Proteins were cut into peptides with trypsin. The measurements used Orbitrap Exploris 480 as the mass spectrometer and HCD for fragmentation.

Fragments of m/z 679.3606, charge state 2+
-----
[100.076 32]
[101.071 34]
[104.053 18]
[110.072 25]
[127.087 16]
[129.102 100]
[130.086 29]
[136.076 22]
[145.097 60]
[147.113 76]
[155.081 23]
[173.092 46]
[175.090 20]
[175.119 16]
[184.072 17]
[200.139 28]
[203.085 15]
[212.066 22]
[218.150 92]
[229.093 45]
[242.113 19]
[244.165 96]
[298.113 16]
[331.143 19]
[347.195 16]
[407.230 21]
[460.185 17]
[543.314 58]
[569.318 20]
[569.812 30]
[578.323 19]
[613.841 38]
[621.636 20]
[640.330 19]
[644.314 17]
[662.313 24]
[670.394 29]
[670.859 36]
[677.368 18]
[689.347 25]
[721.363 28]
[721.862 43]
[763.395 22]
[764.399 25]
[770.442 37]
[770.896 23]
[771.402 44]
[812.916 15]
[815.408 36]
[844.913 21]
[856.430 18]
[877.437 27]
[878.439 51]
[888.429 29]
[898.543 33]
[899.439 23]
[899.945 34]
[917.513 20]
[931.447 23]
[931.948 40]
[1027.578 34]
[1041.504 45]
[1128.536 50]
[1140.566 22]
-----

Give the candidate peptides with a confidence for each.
{"MAQEKNLPVEAK": "99%"}

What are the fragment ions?
101.07 imm. Q | 104.05 imm. M | 129.10 y1-18 | 130.09 y1-17 | 147.11 y1 | 175.09 a2 | 200.14 y2-18 | 203.09 b2 | 218.15 y2 | 331.14 b3 | 347.20 y3 | 460.19 b4 | 543.31 y5 | 569.32 y10-18^2 | 569.81 y10-17^2 | 578.32 y10^2 | 613.84 y11^2 | 770.44 y7 | 815.41 b7 | 898.54 y8 | 1027.58 y9 | 1140.57 b10

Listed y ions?
y1, y2, y3, y5, y7, y8, y9, y10 and y11.

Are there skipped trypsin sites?
Yes, 1: after K5.

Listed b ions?
b2, b3, b4, b7 and b10.